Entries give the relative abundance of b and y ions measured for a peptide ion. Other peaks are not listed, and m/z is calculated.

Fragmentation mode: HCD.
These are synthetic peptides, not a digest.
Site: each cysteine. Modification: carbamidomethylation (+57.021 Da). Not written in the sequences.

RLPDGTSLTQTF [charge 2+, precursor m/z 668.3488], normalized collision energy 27
166.09 71 y1
267.13 69 y2
270.19 16 b2
395.19 8 y3
420.73 3 b8 2+
471.26 29 b9 2+
482.27 13 b4
496.24 8 y4
535.29 8 b10 2+
539.29 3 b5
585.81 66 b11 2+
640.34 19 b6
727.37 26 b7
840.46 79 b8
941.51 63 b9
1066.51 11 y10
1069.56 100 b10
1170.61 11 b11

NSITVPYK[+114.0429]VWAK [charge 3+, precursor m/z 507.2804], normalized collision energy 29
147.11 9 y1
202.08 11 b2
218.15 10 y2
315.17 6 b3
373.22 2 y5 2+
404.23 11 y3
416.21 4 b4
454.75 2 y6 2+
503.28 100 y7 2+
552.81 8 y8 2+
603.34 4 y9 2+
703.40 1 y11 2+
745.44 14 y5
908.50 9 y6
1005.55 38 y7
1104.62 2 y8
1205.67 1 y9

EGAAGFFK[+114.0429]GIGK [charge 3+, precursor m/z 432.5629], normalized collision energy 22
147.11 13 y1
187.07 2 b2
187.62 1 y4 2+
204.13 49 y2
258.11 1 b3
308.69 49 y5 2+
317.22 8 y3
374.24 91 y4
382.23 74 y6 2+
386.17 2 b5
455.76 42 y7 2+
484.27 100 y8 2+
519.79 52 y9 2+
533.24 5 b6
555.31 12 y10 2+
583.82 10 y11 2+
616.38 21 y5
680.30 3 b7
763.45 21 y6
910.51 1 y7
967.54 2 y8
979.46 1 b9

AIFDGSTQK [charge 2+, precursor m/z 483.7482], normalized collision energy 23
147.11 2 y1
185.13 26 b2
332.20 2 b3
391.69 18 y7 2+
448.23 4 y8 2+
520.27 12 y5
635.30 20 y6
782.37 100 y7

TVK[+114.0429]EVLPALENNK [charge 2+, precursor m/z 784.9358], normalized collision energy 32
147.11 8 y1
201.12 7 b2
261.16 6 y2
375.20 9 y3
443.26 11 b3
504.24 10 y4
617.33 7 y5
684.88 6 y11 2+
785.42 100 y7
898.50 23 y8
997.57 14 y9
1126.61 18 y10

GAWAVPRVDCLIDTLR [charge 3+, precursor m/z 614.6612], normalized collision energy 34
129.07 2 b2
175.12 7 y1
315.15 14 b3
386.18 12 b4
389.25 18 y3
485.25 3 b5
504.28 7 y4
617.36 6 y5
630.84 1 y10 2+
679.37 86 y11 2+
728.90 51 y12 2+
730.45 2 y6
764.42 100 y13 2+
857.46 18 y14 2+
890.48 7 y7
1005.50 2 y8
1104.57 3 y9

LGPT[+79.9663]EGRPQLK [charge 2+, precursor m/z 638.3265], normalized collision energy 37
147.11 52 y1
171.11 14 b2
260.20 26 y2
349.72 9 y6 2+
414.24 18 y7 2+
485.31 38 y4
581.78 17 y10 2+
641.41 7 y5
698.43 100 y6
791.34 6 b7
827.47 93 y7

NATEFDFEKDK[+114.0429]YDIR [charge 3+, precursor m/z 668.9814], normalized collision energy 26
175.12 2 y1
186.09 17 b2
287.14 5 b3
288.20 28 y2
403.23 2 y3
416.18 1 b4
526.28 3 y7 2+
566.29 2 y4
590.80 2 y8 2+
664.34 10 y9 2+
721.85 15 y10 2+
795.38 39 y11 2+
808.43 3 y5
859.37 2 b13 2+
859.90 41 y12 2+
910.43 100 y13 2+
923.46 3 y6
945.95 11 y14 2+
1051.55 2 y7
1180.60 1 y8

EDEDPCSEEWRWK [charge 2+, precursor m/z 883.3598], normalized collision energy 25
147.11 1 y1
245.08 3 b2
333.19 4 y2
489.15 9 b4
489.29 3 y3
639.29 100 y9 2+
675.37 7 y4
696.80 8 y10 2+
746.23 1 b6
761.33 22 y11 2+
804.42 4 y5
810.31 1 b12 2+
818.84 5 y12 2+
933.46 2 y6
962.30 2 b8
1020.49 5 y7
1091.35 2 b9
1180.52 2 y8
1277.57 16 y9
1433.53 2 b11